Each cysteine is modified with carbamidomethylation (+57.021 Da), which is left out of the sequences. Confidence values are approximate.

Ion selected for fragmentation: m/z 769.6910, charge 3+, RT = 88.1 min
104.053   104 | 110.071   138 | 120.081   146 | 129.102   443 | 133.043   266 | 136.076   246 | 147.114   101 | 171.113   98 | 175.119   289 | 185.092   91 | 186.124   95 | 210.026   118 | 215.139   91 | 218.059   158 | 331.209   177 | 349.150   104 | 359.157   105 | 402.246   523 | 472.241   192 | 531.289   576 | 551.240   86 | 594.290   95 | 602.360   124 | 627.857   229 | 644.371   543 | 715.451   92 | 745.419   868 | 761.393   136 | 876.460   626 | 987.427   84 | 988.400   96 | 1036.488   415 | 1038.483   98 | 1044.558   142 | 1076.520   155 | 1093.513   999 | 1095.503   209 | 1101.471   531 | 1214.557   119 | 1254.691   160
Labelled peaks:
175.119,y1
331.209,y3
402.246,y4
531.289,y5
644.371,y6
745.419,y7
876.460,y8
1036.488,y9
1093.513,y10
472.241,b4
987.427,b9
1101.471,b10
551.240,b10^2
1214.557,b11
171.113,internal-IG
215.139,internal-TL
218.059,internal-GC
359.157,internal-KDD
104.053,M immonium
133.043,C(cam) immonium
Matches:
- IKDDPTSDDNIGCMTLEAGVR (confidence 0.98)
Molecular formula: C93H155N27O37S2
Monoisotopic mass: 2306.0519 Da
Share of listed intensity explained: 69%
Bonds covered: 12 of 20
Measured neutral mass: 2306.051 Da

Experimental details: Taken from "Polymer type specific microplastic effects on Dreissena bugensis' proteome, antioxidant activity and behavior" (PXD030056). The sample derives from Dreissena rostriformis bugensis. Recorded for this sample: material: digestive gland. The protease here was trypsin. The instrument in this experiment was Q Exactive HF-X.